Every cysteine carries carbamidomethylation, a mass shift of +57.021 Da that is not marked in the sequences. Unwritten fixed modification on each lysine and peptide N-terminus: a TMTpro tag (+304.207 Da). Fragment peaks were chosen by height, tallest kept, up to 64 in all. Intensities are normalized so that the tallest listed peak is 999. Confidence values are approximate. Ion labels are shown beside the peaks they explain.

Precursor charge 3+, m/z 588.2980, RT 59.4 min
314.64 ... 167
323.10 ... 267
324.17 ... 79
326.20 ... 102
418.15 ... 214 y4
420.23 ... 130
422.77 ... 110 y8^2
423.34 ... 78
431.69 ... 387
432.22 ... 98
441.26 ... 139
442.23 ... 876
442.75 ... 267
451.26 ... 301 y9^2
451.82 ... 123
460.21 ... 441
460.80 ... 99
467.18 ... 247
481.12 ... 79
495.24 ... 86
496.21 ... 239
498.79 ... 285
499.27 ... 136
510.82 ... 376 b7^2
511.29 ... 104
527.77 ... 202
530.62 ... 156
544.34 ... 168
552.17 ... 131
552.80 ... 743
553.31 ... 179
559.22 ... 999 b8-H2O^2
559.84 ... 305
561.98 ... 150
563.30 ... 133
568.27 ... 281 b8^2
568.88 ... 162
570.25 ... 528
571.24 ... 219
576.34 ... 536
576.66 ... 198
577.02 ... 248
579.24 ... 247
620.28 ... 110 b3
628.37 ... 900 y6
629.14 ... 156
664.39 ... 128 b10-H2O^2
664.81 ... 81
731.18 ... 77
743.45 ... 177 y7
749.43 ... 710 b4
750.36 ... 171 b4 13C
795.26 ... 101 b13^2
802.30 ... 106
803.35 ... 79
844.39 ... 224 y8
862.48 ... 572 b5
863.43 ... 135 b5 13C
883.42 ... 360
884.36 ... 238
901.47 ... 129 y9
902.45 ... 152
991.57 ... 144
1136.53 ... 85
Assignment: EADELGTDPIGGER 99%
Monoisotopic mass: 1761.8706 Da; Precursor mass error: +0.9 ppm; Cleavages seen: 8 of 13; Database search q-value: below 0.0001

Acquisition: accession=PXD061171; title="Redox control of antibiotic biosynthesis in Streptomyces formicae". Material from Streptomyces formicae was analysed. Sample details: material: whole-cell biomass; medium: SFM agar; time: 5 days growth. Enzyme used for proteolysis: trypsin. MS instrument: Orbitrap Eclipse | fragmentation: CID. Fragment tolerance: 0.5 m/z.